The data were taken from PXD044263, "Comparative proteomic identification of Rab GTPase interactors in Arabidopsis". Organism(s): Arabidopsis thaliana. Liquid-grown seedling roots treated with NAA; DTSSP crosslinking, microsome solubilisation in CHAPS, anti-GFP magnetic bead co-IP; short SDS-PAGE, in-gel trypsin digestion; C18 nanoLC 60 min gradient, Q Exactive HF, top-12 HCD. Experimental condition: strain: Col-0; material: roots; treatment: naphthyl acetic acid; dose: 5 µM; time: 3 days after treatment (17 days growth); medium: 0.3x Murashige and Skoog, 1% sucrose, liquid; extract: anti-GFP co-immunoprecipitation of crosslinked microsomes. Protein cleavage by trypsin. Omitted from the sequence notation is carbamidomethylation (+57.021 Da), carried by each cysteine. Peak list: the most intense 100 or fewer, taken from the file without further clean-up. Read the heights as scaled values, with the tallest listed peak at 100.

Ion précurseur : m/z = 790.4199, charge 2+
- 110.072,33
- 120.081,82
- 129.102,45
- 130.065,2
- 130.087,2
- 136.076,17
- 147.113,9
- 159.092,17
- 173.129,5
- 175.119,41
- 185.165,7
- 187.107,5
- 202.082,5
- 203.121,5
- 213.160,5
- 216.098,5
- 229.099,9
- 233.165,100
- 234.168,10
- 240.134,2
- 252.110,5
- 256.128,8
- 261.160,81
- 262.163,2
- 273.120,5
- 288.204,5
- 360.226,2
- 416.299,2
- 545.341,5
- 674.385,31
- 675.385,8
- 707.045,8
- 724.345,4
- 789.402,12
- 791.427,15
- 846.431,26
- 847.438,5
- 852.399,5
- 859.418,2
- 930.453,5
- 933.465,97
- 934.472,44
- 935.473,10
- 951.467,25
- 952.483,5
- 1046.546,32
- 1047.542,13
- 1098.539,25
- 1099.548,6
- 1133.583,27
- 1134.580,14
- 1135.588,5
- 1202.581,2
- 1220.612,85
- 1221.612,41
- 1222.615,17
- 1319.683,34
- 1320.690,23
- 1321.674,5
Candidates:
1) FLVSSISGDEEKIR (confident)
Modifications: none
Formula: C69H114N18O24
Calculated mass: 1578.8253 Da
Mass error: -0.1 ppm
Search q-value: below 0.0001
Interpreted peaks:
y1	175.12
y2	288.20
y3	416.30
y4	545.34
y5	674.39
y7	846.43
y8	933.47
y9	1046.55
y10	1133.58
y11	1220.61
y12	1319.68
b2	261.16
b3	360.23
a2	233.17
int. LV-CO	185.17
int. VS	187.11
int. LV	213.16
imm F	120.08
a2 iso1	234.17
b2 iso1	262.16
y5 iso1	675.39
y7 iso1	847.44
y8 iso1	934.47
y8 iso2	935.47
y9 iso1	1047.54
y10 iso1	1134.58
y10 iso2	1135.59
y11 iso1	1221.61
y11 iso2	1222.62
y12 iso1	1320.69